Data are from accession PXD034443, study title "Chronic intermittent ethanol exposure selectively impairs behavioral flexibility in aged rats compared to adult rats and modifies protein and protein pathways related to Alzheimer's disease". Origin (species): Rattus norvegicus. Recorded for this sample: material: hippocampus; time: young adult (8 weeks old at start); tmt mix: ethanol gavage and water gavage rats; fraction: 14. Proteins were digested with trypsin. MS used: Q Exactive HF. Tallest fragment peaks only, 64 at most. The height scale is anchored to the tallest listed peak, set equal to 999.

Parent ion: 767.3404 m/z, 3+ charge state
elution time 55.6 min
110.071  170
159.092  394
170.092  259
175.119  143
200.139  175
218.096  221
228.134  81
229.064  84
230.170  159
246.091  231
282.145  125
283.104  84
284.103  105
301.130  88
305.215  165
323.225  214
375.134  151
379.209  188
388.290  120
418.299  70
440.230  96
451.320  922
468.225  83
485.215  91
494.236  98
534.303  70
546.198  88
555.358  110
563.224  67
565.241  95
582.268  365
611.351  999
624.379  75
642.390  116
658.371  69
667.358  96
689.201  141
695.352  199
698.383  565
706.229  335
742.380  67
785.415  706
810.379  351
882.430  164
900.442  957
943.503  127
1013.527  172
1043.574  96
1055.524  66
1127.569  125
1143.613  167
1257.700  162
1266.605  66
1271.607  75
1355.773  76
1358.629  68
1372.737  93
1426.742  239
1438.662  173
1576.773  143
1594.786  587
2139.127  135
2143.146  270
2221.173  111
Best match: NMEGNC[+57.0215]PPSWNIDSSC[+57.0215]K[+304.2071]
Confidence: 99%
Elemental formula: C88[13C]7H147N25[15N]2O33S3
Mass error: +0.1 ppm
Bonds covered: 11 of 16
Protein match: Transferrin receptor protein 1 (Tfrc, Q99376)
Protein positions: 349-365
Precursor neutral mass: 2298.999 Da
Residues the ladder does not order: N1-M2, G4-N5, P7-W10
Peak assignments:
| m/z | ion |
|---|---|
| 451.32 | y1 |
| 611.35 | y2 |
| 698.38 | y3 |
| 785.42 | y4 |
| 900.44 | y5 |
| 1013.53 | y6 |
| 1127.57 | y7 |
| 1594.79 | y11 |
| 246.09 | b2 |
| 375.13 | b3 |
| 546.20 | b5 |
| 706.23 | b6 |
| 882.43 | y5-H2O |
| 1576.77 | y11-H2O |
| 229.06 | b2-NH3 |
| 689.20 | b6-NH3 |
| 218.10 | a2 |
| 200.14 | internal NI-CO |
| 228.13 | internal NI |
| 282.15 | internal PPS |
| 301.13 | internal WN |
| 468.23 | internal PPSW |
| 485.22 | internal PSWN |
| 582.27 | internal PPSWN |
| 695.35 | internal PPSWNI |
| 159.09 | immonium W |
| 305.22 | intact tag |